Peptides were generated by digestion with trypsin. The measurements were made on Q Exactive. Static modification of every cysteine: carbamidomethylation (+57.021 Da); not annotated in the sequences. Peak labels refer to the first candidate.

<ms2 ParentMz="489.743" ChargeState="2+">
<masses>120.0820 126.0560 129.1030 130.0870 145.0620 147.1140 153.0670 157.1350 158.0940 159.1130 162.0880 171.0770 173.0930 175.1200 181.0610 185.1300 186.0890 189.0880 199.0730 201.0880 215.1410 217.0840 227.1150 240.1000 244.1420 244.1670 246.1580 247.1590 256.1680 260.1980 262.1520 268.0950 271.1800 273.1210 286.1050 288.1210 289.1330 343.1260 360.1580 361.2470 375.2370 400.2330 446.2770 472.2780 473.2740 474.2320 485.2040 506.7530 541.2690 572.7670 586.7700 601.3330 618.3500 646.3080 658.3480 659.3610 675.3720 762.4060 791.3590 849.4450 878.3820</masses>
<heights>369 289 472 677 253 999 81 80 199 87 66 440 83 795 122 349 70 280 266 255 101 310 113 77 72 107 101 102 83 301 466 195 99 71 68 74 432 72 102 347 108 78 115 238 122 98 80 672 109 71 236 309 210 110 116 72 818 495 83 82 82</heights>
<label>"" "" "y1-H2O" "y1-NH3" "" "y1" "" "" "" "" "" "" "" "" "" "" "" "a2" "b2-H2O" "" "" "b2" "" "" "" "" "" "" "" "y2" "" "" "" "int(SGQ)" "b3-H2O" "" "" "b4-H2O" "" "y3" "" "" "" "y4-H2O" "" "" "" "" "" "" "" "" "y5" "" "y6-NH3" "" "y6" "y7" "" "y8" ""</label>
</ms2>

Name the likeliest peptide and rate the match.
{"ESSGQETIK": 0.99}

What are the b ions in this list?
b2.